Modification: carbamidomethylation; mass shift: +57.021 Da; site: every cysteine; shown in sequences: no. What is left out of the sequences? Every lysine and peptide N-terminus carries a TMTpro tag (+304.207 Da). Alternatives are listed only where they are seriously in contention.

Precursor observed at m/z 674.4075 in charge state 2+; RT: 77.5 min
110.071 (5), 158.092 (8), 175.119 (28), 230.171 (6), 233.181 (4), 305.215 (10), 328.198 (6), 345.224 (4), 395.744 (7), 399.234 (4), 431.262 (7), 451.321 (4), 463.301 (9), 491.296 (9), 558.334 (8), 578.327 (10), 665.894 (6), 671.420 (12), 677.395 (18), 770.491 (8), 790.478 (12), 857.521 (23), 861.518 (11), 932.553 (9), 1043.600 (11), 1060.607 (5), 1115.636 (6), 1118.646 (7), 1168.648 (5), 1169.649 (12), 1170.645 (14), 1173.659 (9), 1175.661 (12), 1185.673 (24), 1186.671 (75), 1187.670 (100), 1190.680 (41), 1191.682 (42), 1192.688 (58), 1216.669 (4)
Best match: WSVLAAAGLR
How sure: high, 99%
Elemental formula: C56[13C]7H103N15[15N]2O15
Precursor mass error: +0.7 ppm
Backbone bonds with an ion: 9 of 9
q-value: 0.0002
Source protein: Leucine-rich repeat and WD repeat-containing protein 1 (LRWD1, Q9UFC0)
Organism: Homo sapiens
Measured neutral mass: 1346.800 Da
Fragment annotation: 175.12 -> y(1) +R, 345.22 -> y(3) +GL, 558.33 -> y(6) +AAA, 671.42 -> y(7) +L, 770.49 -> y(8) +V, 857.52 -> y(9) +S, 491.30 -> b(1) +W, 578.33 -> b(2) +S, 677.40 -> b(3) +V, 790.48 -> b(4) +L, 861.52 -> b(5) +A, 932.55 -> b(6) +A, 1060.61 -> b(8) +AG, 158.09 -> y(1)-NH3, 328.20 -> y(3)-NH3, 399.23 -> y(4)-NH3, 463.30 -> a(1), 665.89 -> prec-NH3²⁺, 305.22 -> whole tag

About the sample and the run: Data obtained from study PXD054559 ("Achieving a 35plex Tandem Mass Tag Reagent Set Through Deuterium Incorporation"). The analysed material came from Homo sapiens. Recorded for this sample: material: cells. Protein cleavage by trypsin. Acquired with HCD fragmentation.